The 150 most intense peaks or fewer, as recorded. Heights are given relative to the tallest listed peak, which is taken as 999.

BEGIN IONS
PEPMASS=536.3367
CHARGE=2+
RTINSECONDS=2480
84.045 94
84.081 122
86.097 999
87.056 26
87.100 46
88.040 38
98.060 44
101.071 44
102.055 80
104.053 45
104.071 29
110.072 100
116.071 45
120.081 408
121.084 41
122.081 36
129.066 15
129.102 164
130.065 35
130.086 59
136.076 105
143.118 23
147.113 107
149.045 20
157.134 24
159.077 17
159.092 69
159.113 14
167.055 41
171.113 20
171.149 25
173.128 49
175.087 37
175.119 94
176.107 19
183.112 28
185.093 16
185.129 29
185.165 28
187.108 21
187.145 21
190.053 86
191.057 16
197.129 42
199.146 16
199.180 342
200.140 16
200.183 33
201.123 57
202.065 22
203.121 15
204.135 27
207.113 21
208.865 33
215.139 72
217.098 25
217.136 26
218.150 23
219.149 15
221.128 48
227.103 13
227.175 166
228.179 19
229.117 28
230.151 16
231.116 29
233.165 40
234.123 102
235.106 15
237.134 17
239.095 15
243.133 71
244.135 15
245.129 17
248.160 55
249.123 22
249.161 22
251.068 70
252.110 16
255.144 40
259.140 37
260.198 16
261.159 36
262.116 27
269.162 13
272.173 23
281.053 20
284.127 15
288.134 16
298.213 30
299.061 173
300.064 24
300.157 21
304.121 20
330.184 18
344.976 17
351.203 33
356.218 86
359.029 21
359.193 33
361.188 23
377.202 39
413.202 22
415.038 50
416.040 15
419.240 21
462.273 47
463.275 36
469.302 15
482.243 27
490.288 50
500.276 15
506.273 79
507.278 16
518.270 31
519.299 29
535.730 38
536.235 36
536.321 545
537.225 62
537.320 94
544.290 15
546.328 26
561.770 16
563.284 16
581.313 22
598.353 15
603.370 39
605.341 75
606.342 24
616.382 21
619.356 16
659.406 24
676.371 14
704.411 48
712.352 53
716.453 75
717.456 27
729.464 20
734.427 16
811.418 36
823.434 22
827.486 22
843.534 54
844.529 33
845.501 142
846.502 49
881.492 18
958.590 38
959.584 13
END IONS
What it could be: {"LLELLLETK": "secure"}
Modifications: none
Calculated monoisotopic mass: 1070.6587 Da
Precursor mass error: +0.1 ppm
Intensity explained: 37%
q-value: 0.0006
Observed mass: 1070.659 Da
Order not fixed by the main ion series: none
Fragment matches: 147.113 = y1 | 248.160 = y2 | 377.202 = y3 | 490.288 = y4 | 603.370 = y5 | 716.453 = y6 | 845.501 = y7 | 958.590 = y8 | 227.175 = b2 | 356.218 = b3 | 469.302 = b4 | 129.102 = y1-H2O | 130.086 = y1-NH3 | 230.151 = y2-H2O | 359.193 = y3-H2O | 237.134 = y4-NH3 2+ | 827.486 = y7-H2O | 199.180 = a2 | 84.045 = imm E-H2O | 84.081 = imm K-NH3 | 86.097 = imm L/I | 102.055 = imm E | 87.100 = imm L/I isotope | 200.183 = a2 isotope | 228.179 = b2 isotope | 249.161 = y2 isotope | 717.456 = y6 isotope | 846.502 = y7 isotope

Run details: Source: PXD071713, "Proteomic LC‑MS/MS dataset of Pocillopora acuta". The sample comes from Pocillopora acuta. Conditions of this sample: material: whole larvae (pool of 10); time: stage 4 settler. Proteins were cut into peptides with trypsin. How were the spectra acquired? On Q Exactive HF, using HCD.